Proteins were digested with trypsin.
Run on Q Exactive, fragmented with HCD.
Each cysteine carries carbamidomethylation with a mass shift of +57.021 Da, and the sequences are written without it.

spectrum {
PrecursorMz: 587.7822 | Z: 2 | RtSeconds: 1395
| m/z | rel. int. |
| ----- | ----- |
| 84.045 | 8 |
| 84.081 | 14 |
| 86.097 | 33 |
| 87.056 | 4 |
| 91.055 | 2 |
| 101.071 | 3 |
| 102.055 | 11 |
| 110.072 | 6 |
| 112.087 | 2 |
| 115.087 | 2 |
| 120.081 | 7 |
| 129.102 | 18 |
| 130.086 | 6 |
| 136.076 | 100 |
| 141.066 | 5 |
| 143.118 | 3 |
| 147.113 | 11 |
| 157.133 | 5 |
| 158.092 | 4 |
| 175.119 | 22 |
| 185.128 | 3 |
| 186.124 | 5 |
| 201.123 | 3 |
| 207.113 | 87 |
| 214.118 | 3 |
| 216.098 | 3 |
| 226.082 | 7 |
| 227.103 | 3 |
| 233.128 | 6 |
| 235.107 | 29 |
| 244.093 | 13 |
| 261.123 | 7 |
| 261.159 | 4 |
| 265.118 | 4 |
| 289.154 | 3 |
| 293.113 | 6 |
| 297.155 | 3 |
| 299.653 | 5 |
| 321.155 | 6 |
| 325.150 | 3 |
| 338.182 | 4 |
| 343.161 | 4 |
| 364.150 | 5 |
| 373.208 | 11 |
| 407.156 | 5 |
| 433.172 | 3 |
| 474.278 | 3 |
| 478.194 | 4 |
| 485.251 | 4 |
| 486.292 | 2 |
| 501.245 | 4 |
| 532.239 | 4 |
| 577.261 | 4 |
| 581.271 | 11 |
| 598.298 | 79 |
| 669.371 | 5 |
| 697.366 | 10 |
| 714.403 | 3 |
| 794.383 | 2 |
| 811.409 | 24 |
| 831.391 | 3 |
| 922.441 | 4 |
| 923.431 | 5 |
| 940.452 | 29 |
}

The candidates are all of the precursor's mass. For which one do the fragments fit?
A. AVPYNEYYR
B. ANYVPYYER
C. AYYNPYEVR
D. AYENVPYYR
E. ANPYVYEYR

Candidate D: AYENVPYYR.

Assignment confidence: 0.99
Annotation: imm. E-H2O (84.05); imm. N (87.06); imm. E (102.06); imm. R-NH3 (112.09); imm. Y (136.08); y_1-NH3 (158.09); y_1 (175.12); int. NV-CO (186.12); a_2 (207.11); int. NV (214.12); int. EN-CO (216.10); int. EN-H2O (226.08); int. PY-CO (233.13); b_2 (235.11); int. EN (244.09); int. PY (261.12); int. YE-CO (265.12); int. YE (293.11); y_4²⁺ (299.65); y_2-NH3 (321.16); int. ENV-H2O (325.15); y_2 (338.18); int. ENV (343.16); b_3 (364.15); int. YEN (407.16); b_4 (478.19); y_3 (501.25); b_5 (577.26); y_4-NH3 (581.27); y_4 (598.30); y_5 (697.37); y_6-NH3 (794.38); y_6 (811.41); y_7-H2O (922.44); y_7-NH3 (923.43); y_7 (940.45)